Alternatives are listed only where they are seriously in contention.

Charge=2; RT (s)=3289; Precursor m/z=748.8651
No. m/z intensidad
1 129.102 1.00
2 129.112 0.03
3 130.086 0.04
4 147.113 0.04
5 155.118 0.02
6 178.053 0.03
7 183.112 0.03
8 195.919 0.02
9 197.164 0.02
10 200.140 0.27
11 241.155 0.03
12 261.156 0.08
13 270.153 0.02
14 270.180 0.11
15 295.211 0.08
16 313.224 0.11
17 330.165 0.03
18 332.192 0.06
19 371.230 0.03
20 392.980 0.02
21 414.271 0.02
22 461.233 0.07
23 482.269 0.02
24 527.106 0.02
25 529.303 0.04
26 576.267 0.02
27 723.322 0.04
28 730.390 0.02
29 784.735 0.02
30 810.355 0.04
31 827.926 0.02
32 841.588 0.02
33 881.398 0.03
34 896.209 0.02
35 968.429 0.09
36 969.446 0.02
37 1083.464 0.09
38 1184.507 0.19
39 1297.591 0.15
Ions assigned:
* 147.113 = y(1)
* 261.156 = y(2)
* 332.192 = y(3)
* 461.233 = y(4)
* 576.267 = y(5)
* 723.322 = y(6)
* 810.355 = y(7)
* 881.398 = y(8)
* 968.429 = y(9)
* 1083.464 = y(10)
* 1184.507 = y(11)
* 1297.591 = y(12)
* 200.140 = b(2)
* 313.224 = b(3)
* 414.271 = b(4)
* 529.303 = b(5)
* 129.102 = y(1)-18
* 130.086 = y(1)-17
* 183.112 = b(2)-17
* 295.211 = b(3)-18
* 330.165 = internal-LTD
Interpretation: AKLTDSASFDEANK
How sure: 0.99
PTMs: none
Calculated mass: 1495.7155 Da
Bonds covered: 12 of 13
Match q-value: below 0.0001
Species: Leishmania tarentolae

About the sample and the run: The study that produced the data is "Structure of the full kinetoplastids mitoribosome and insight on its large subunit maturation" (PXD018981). The study's record names Leishmania tarentolae and Trypanosoma cruzi cruzi. Protease for the digest: trypsin. The fragmentation method was HCD, and the measurements were made on Q Exactive.